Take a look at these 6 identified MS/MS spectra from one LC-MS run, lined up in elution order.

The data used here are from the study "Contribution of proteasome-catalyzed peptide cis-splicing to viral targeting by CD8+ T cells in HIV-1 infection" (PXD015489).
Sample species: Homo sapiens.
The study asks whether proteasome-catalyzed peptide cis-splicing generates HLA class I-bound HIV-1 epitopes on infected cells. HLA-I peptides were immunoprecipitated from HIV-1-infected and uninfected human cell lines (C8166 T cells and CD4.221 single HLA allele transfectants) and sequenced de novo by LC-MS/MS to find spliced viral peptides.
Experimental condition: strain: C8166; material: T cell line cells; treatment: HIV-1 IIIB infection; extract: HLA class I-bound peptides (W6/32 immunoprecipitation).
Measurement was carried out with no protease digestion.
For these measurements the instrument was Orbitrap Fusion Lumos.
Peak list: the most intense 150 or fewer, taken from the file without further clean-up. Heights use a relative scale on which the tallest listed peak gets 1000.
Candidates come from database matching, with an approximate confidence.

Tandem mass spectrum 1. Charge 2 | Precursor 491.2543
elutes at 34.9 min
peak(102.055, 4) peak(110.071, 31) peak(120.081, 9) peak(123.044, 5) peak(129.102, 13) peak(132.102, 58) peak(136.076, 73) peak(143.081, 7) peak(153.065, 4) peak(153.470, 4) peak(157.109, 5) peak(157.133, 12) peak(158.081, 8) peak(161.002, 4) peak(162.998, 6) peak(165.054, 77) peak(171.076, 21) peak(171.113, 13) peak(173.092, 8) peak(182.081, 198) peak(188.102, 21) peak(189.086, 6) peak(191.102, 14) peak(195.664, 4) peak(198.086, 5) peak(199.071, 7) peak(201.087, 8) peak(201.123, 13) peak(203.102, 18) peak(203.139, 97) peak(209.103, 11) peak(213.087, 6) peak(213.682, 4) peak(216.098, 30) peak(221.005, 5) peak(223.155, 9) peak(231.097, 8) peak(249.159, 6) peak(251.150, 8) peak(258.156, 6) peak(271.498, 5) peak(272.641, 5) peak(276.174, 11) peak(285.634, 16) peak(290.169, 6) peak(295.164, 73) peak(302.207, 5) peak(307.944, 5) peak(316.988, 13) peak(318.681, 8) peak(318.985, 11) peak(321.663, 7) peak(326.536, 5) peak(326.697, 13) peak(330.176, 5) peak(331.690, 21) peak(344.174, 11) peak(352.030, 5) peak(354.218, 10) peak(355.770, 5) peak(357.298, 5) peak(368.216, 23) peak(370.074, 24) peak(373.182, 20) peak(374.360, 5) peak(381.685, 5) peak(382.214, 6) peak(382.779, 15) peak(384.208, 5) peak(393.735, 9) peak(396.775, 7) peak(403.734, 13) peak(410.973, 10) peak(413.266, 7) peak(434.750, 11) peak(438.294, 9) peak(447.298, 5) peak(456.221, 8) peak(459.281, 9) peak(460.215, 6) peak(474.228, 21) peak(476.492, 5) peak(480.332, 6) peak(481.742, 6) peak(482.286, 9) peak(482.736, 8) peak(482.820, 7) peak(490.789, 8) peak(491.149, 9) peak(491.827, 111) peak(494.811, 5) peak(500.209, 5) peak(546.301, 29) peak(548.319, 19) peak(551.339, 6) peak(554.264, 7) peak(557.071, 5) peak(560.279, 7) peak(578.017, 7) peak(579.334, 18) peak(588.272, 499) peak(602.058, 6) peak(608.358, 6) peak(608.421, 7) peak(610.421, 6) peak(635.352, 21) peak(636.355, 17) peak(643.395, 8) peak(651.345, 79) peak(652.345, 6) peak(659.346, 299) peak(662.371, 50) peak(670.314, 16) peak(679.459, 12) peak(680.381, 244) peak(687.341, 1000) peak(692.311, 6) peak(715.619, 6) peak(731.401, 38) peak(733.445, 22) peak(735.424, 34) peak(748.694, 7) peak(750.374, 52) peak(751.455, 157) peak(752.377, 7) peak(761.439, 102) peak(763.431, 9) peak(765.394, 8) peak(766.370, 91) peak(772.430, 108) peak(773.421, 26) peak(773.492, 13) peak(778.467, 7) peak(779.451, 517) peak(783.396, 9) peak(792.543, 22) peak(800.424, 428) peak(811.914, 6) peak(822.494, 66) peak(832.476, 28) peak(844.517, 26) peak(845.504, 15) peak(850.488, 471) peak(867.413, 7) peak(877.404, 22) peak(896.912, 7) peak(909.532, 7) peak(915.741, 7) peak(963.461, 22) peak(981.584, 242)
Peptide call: RTDTNVLY - secure
Explained peaks:
136.076 Y immonium
182.081 y(1)
188.102 internal-TN-CO
198.086 internal-TN-H2O
216.098 internal-TN
258.156 b(2)
285.634 b(5)-H2O 2+
295.164 y(2)
344.174 b(6) 2+
373.182 b(3)
456.221 b(4)-H2O
474.228 b(4)
482.736 precursor-NH3 2+
560.279 a(5)
588.272 b(5)
659.346 a(6)
670.314 b(6)-NH3
687.341 b(6)
772.430 a(7)
783.396 b(7)-NH3
800.424 b(7)
Probably co-isolated: HARTITVAL (2+, m/z 491.30): y(1) 132.102, y(2) 203.139, b(2) 209.103, y(3) 302.207, b(5) 579.334, b(6) 680.381, b(7) 779.451, b(8) 850.488

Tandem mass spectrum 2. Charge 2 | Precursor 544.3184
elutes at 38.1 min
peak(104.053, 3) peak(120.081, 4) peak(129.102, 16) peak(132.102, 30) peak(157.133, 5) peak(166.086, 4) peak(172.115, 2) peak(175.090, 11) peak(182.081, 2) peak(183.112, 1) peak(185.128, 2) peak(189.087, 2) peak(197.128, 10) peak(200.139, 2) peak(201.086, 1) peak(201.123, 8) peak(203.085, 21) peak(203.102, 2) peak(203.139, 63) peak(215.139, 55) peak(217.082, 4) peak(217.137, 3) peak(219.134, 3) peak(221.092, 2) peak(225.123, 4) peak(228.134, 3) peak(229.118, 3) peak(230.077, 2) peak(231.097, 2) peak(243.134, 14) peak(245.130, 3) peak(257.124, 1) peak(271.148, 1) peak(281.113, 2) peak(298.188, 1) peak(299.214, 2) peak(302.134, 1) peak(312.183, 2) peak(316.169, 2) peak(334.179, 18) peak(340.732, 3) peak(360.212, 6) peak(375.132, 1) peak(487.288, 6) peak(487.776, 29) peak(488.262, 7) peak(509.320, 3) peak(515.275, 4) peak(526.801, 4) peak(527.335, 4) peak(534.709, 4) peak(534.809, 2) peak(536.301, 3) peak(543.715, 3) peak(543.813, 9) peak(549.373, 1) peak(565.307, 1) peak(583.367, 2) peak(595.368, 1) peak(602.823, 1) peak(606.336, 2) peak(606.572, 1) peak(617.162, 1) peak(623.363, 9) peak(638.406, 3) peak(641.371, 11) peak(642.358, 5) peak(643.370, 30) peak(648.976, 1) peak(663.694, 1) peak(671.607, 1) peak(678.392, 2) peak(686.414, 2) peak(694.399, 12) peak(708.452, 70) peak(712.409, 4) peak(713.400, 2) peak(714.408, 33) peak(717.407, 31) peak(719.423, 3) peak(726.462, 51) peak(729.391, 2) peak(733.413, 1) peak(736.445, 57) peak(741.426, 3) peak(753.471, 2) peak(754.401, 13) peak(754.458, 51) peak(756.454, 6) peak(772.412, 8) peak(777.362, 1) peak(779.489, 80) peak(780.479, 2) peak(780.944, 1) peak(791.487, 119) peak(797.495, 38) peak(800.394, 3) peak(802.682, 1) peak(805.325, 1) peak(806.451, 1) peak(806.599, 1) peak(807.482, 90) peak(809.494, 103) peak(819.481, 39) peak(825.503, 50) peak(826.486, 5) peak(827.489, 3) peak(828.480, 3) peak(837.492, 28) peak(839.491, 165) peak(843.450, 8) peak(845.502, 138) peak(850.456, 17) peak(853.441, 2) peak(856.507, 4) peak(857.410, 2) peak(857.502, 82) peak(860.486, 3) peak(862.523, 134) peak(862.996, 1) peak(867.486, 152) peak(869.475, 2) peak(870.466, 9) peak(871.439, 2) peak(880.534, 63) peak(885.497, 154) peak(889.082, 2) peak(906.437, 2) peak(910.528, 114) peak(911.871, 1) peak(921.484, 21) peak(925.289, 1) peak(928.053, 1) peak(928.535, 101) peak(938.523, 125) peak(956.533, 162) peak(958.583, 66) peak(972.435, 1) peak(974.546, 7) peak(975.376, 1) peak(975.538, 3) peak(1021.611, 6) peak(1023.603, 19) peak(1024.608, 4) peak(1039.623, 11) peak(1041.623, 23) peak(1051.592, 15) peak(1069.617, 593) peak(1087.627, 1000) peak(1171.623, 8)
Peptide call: EIKRNIMAL - secure
Explained peaks:
104.053 M immonium
132.102 y(1)
185.128 y(2)-H2O
203.139 y(2)
215.139 a(2)
225.123 b(2)-H2O
243.134 b(2)
312.183 b(5)-H2O 2+
316.169 y(3)-H2O
334.179 y(3)
509.320 b(4)-H2O
515.275 internal-RNIM
623.363 b(5)-H2O
641.371 b(5)
717.407 y(6)
726.462 a(6)
736.445 b(6)-H2O
754.458 b(6)
828.480 y(7)-NH3
845.502 y(7)
857.502 a(7)
867.486 b(7)-H2O
885.497 b(7)
928.535 a(8)
938.523 b(8)-H2O
956.533 b(8)
958.583 y(8)
1087.627 precursor
Probably co-isolated: DLERKVESL (2+, m/z 544.80): y(2) 219.134, b(2) 229.118, b(5) 642.358, b(6) 741.426, y(7) 860.486, b(7) 870.466

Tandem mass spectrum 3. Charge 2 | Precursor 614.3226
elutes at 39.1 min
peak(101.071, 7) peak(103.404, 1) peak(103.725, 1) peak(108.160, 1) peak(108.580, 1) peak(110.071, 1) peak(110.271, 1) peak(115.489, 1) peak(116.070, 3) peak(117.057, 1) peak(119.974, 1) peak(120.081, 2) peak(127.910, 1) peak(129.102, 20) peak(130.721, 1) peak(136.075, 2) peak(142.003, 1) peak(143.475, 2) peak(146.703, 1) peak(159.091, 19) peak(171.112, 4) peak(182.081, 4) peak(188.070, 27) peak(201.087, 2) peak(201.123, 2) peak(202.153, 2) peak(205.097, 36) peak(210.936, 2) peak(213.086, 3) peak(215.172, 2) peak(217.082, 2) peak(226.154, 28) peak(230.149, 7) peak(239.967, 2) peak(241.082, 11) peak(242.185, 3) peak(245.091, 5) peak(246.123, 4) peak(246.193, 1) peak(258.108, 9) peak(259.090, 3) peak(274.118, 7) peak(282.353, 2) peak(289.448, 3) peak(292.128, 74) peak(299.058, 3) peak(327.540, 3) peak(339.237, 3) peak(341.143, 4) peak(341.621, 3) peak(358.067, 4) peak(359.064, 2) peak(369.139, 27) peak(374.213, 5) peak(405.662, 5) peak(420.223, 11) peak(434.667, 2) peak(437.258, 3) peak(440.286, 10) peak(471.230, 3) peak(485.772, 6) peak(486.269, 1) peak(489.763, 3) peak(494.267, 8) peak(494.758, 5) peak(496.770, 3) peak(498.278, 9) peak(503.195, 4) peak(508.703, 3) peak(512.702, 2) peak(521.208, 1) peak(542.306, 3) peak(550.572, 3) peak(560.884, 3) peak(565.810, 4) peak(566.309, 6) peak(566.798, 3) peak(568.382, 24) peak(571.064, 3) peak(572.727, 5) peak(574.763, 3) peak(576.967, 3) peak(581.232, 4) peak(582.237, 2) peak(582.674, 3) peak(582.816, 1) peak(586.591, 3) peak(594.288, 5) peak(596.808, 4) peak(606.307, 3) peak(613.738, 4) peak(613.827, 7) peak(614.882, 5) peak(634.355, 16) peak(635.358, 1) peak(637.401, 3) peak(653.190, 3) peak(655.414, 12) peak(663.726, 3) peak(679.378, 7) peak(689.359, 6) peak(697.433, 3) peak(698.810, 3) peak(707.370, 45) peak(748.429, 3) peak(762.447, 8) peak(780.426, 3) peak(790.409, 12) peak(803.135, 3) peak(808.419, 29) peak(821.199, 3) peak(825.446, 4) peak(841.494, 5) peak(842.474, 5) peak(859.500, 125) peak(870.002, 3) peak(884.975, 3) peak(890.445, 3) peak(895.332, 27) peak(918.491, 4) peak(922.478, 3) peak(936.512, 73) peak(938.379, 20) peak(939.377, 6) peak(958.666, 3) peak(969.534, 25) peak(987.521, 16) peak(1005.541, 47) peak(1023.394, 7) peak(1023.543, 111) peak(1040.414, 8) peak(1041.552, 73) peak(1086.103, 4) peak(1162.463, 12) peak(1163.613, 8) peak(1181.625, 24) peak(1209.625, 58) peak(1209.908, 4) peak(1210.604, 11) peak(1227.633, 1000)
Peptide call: (-17.03)-QEQPKITKSW - secure
Explained peaks:
101.071 Q immonium
159.091 W immonium
205.097 y(1)
213.086 a(2)
241.082 b(2)
274.118 y(2)-H2O
292.128 y(2)
339.237 internal-PKI
341.143 a(3)
369.139 b(3)
420.223 y(3)
440.286 internal-PKIT
485.772 y(8)-NH3 2+
486.269 y(8)-NH3 2+ 13C
568.382 internal-PKITK
594.288 b(5)
634.355 y(5)
635.358 y(5) 13C
655.414 internal-PKITKS
679.378 a(6)
689.359 b(6)-H2O
707.370 b(6)
762.447 y(6)
780.426 a(7)
790.409 b(7)-H2O
808.419 b(7)
841.494 y(7)-H2O
842.474 y(7)-NH3
859.500 y(7)
936.512 b(8)
1005.541 b(9)-H2O
1023.543 b(9)
1227.633 precursor

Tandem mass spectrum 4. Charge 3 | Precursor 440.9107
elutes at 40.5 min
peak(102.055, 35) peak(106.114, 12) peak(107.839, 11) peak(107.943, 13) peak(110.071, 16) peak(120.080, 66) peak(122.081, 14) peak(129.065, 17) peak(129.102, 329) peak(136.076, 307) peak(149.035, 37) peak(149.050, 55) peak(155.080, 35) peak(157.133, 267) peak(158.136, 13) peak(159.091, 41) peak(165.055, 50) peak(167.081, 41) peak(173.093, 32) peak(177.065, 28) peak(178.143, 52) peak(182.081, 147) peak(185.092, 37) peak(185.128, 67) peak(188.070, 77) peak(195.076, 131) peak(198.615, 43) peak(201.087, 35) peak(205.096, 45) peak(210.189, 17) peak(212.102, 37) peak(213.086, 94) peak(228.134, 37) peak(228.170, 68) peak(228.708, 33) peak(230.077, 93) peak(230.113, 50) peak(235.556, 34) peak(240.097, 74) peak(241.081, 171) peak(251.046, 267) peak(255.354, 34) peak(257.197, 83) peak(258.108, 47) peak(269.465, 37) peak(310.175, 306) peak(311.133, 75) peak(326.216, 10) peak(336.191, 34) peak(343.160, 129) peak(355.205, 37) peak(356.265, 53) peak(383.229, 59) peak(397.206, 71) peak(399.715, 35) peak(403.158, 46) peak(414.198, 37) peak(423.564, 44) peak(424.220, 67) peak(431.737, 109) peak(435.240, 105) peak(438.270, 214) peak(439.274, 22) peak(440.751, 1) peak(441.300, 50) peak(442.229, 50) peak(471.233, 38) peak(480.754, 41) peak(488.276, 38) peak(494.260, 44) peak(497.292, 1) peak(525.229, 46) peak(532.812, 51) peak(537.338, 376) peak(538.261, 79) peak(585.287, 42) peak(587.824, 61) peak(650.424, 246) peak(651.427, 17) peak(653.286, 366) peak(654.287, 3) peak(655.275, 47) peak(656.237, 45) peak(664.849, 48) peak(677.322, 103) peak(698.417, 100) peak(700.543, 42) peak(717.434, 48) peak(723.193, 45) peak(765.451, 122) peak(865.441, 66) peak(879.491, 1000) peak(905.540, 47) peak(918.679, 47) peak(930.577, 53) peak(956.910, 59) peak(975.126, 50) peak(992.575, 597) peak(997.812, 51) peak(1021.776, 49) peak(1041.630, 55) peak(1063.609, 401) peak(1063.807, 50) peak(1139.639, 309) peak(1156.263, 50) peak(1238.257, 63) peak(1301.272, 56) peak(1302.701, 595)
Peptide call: QEAINDLVKKY - secure
Explained peaks:
102.055 E immonium
136.076 Y immonium
157.133 internal-AI-CO
158.136 internal-AI-CO 13C
173.093 internal-EA-CO
182.081 y(1)
185.128 internal-AI
201.087 internal-EA
228.134 internal-IN
228.170 internal-VK
230.077 internal-ND
230.113 a(2)
240.097 b(2)-H2O
241.081 b(2)-NH3
257.197 internal-KK
258.108 b(2)
310.175 y(2)
311.133 b(3)-H2O
343.160 internal-IND
356.265 internal-VKK
383.229 y(6) 2+
414.198 internal-AIND
424.220 b(4)-H2O
431.737 y(7)-NH3 2+
438.270 y(3)
439.274 y(3) 13C
442.229 internal-NDLV
488.276 y(8)-NH3 2+
537.338 y(4)
538.261 b(5)-H2O
587.824 y(10)-H2O 2+
650.424 y(5)
651.427 y(5) 13C
653.286 b(6)-H2O
654.287 b(6)-H2O 13C
765.451 y(6)
865.441 b(8)-H2O
879.491 y(7)
992.575 y(8)
1063.609 y(9)
1139.639 b(10)

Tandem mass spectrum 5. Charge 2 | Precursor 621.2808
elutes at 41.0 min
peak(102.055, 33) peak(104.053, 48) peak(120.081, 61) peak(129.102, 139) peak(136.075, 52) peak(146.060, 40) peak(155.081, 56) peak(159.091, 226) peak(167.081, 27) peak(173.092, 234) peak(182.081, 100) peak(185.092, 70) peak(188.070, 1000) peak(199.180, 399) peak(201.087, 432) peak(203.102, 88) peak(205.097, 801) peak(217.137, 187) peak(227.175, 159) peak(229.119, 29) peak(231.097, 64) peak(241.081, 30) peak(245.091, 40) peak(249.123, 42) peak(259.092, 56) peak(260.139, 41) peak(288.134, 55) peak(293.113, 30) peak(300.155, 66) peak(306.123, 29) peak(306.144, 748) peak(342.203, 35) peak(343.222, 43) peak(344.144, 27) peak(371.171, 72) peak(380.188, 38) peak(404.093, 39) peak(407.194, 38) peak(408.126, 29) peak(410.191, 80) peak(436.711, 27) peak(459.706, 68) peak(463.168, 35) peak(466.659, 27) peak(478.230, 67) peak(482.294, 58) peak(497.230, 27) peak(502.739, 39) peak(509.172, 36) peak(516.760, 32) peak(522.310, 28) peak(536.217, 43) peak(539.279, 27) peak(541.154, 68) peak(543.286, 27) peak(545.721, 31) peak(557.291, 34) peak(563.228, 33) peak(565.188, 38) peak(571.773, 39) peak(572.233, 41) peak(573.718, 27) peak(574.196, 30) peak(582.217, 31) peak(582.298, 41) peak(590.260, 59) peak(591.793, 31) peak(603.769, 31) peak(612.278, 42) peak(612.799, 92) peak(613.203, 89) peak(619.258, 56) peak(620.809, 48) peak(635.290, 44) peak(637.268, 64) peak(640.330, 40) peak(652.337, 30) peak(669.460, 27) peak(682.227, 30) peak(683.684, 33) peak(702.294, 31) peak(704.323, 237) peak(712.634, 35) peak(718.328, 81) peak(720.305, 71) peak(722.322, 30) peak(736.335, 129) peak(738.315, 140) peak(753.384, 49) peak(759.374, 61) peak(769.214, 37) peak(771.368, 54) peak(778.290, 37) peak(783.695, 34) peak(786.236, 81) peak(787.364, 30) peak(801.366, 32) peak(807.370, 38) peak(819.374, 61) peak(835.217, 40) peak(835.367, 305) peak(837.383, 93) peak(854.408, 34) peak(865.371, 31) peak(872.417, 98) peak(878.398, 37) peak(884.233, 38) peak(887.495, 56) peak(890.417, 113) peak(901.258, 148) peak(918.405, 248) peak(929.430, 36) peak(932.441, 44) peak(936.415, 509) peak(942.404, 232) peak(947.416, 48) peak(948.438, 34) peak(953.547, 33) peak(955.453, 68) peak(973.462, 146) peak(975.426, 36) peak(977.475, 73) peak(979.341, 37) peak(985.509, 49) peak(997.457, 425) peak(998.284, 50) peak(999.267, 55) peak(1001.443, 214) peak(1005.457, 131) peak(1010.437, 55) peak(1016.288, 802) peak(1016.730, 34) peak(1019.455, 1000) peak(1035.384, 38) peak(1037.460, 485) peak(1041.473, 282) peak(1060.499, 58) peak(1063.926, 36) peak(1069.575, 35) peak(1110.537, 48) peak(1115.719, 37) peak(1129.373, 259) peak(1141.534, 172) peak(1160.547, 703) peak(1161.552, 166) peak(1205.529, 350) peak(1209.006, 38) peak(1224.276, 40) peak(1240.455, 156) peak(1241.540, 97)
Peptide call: AEVKEM(+15.99)MTTW - probable; AEVKEMM(+15.99)TTW - outside chance
The doubt is over which residue is modified.
Explained peaks for the first candidate:
102.055 E immonium
104.053 M immonium
159.091 W immonium
173.092 a(2)
201.087 b(2)
205.097 y(1)
288.134 y(2)-H2O
300.155 b(3)
306.144 y(2)
407.194 y(3)
408.126 internal-EM(+15.99)M
459.706 b(8)-H2O 2+
509.172 internal-EM(+15.99)MT
536.217 internal-KEM(+15.99)M
539.279 b(5)-H2O
557.291 b(5)
612.278 precursor-H2O 2+
640.330 b(6)-CH4SO
704.323 b(6)
771.368 b(7)-CH4SO
807.370 a(7)
835.367 b(7)
872.417 b(8)-CH4SO
918.405 b(8)-H2O
936.415 b(8)
942.404 y(7)
973.462 b(9)-CH4SO
977.475 y(8)-CH4SO
1019.455 b(9)-H2O
1037.460 b(9)
1041.473 y(8)
Probably co-isolated: MIDETRNSLY (2+, m/z 621.30): y(1) 182.081, y(5) 652.337, y(6) 753.384, y(8) 997.457, y(9) 1110.537

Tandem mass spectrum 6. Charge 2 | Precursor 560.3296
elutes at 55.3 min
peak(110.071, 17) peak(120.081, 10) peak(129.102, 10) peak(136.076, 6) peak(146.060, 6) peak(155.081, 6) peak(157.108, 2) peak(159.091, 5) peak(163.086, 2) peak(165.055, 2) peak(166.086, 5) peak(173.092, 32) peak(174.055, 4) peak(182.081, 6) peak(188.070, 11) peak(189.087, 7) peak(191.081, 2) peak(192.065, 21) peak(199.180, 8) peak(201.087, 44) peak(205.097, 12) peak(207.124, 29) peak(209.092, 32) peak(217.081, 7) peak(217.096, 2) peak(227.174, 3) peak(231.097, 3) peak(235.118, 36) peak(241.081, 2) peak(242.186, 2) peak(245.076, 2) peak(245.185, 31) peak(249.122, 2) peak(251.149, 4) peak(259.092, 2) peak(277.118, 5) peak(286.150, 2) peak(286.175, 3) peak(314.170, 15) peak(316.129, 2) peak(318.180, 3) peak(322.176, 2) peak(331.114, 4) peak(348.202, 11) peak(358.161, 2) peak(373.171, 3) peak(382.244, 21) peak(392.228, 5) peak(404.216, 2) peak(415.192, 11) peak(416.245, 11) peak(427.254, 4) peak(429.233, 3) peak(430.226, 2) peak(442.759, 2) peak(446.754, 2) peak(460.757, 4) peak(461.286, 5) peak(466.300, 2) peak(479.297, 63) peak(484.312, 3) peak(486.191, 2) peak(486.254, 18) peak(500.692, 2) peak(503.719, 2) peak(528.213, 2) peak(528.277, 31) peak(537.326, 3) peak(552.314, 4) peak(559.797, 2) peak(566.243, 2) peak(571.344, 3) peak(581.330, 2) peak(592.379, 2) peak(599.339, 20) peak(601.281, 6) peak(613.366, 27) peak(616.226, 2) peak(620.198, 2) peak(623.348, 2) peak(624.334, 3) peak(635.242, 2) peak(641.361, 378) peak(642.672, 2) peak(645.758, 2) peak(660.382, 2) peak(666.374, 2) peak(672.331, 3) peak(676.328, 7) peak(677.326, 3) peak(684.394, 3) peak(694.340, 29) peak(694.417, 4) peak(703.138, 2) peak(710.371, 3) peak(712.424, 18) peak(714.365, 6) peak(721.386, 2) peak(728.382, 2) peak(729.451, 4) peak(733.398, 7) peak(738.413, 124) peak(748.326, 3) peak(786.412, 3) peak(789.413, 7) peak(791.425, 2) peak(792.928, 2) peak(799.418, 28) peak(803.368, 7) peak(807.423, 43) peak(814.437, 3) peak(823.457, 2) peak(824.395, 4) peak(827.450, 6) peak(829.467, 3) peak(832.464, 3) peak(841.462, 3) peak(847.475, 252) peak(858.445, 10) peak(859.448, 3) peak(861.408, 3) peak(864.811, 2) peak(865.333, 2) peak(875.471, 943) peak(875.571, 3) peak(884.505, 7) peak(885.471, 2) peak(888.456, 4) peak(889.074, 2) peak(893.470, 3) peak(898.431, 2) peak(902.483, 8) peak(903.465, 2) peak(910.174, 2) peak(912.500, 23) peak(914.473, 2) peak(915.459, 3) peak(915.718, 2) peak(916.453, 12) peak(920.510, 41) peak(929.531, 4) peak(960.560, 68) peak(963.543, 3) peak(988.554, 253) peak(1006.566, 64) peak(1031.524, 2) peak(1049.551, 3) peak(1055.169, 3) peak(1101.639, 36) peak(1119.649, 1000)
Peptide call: REELLPHLL - secure
Explained peaks:
110.071 H immonium
207.124 internal-PH-CO
227.174 y(2)-H2O
231.097 internal-EE-CO
235.118 internal-PH
241.081 internal-EE-H2O
245.185 y(2)
251.149 internal-HL
259.092 internal-EE
286.150 b(2)
348.202 internal-LPH
382.244 y(3)
415.192 b(3)
429.233 b(7)-H2O 2+
461.286 y(4)-H2O
479.297 y(4)
528.277 b(4)
592.379 y(5)
613.366 a(5)
623.348 b(5)-H2O
624.334 b(5)-NH3
641.361 b(5)
721.386 b(6)-NH3
738.413 b(6)
847.475 a(7)
858.445 b(7)-NH3
859.448 b(7)-NH3 13C
875.471 b(7)
960.560 a(8)
963.543 y(8)
988.554 b(8)
1119.649 precursor
Probably co-isolated: AEESRVMLW (2+, m/z 560.78): b(2) 201.087, y(1) 205.097, y(2) 318.180, b(6) 672.331, y(6) 791.425, b(7) 803.368, b(8) 916.453